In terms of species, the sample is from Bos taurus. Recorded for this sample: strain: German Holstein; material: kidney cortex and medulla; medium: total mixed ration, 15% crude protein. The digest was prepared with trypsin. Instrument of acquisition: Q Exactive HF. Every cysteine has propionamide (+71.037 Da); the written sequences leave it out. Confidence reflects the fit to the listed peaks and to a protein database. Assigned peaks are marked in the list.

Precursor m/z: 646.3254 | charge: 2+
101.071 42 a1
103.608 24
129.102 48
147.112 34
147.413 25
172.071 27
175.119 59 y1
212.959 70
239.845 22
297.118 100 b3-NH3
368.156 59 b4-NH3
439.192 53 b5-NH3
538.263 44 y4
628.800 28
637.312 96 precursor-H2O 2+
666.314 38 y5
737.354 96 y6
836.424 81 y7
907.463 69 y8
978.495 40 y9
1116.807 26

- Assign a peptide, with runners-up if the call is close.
  QGQAAVAQSFER
Est. probability: 99%
Not ruled out: none found

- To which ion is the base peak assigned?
  The signal at m/z 297.118 is annotated b3-NH3: the first 3 residues (QGQ), charge 1+ after loss of ammonia.